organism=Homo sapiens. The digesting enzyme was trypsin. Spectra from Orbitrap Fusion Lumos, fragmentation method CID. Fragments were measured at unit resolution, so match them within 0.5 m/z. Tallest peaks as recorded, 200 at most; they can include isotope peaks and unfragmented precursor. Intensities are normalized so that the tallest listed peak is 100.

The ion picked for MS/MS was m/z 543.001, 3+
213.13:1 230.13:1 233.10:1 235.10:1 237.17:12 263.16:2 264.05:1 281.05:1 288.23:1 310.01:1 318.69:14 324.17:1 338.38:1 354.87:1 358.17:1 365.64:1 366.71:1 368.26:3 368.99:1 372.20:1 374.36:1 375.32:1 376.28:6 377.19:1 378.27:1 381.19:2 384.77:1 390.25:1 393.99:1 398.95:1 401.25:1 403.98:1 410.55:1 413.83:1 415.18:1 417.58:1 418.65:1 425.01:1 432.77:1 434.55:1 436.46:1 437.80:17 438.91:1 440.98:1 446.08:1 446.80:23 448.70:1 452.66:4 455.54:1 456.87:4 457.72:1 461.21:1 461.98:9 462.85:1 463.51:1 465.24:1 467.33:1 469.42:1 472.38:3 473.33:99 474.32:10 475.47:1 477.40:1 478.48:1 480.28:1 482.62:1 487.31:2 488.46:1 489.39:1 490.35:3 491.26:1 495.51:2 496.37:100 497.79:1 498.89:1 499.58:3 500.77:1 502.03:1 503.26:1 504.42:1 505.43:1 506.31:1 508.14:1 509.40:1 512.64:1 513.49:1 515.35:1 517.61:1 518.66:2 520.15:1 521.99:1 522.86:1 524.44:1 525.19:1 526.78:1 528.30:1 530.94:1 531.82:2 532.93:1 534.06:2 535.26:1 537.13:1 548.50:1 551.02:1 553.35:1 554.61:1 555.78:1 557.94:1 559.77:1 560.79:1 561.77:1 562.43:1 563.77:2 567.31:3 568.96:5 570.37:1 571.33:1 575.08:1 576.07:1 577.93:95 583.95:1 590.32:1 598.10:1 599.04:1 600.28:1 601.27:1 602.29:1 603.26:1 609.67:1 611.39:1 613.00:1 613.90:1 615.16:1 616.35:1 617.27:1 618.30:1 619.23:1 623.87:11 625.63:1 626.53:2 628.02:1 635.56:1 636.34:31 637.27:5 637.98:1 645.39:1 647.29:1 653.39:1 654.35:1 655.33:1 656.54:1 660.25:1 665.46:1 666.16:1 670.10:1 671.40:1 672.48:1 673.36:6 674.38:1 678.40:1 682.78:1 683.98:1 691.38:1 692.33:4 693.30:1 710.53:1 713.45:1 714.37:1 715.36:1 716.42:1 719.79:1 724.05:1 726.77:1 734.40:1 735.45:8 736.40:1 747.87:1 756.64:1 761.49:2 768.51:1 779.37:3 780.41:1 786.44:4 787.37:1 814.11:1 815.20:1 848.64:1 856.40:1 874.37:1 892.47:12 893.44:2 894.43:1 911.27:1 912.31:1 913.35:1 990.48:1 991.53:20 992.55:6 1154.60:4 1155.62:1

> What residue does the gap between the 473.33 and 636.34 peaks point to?
The spacing of 163.01 matches tyrosine (Y), whose residue mass is 163.06.

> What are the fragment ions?
| m/z | ion |
|---|---|
| 376.28 | y1 |
| 473.33 | y2 |
| 237.17 | y2++ |
| 636.34 | y3 |
| 318.69 | y3++ |
| 735.45 | y4 |
| 368.26 | y4++ |
| 490.35 | b2 |
| 779.37 | b5 |
| 892.47 | b6 |
| 446.80 | b6++ |
| 991.53 | b7 |
| 496.37 | b7++ |
| 1154.60 | b8 |
| 577.93 | b8++ |
| 761.49 | b5-H2O |
| 381.19 | b5-H2O++ |
| 437.80 | b6-H2O++ |
| 568.96 | b8-H2O++ |
| 474.32 | y2 isotope |
| 491.26 | b2 isotope |
| 637.27 | y3 isotope |
| 736.40 | y4 isotope |
| 780.41 | b5 isotope |
| 893.44 | b6 isotope |
| 992.55 | b7 isotope |
| 1155.62 | b8 isotope |

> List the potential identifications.
- (tmt)-FLSTTIVYPK(tmt), 0.99

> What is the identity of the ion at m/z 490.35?
Peak at m/z 490.35, assigned b2: the first 2 residues (FL), charge 1+.

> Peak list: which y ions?
y1, y2, y3 and y4.

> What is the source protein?
Refilin-B (RFLNB, Q8N5W9), residues 163 to 172.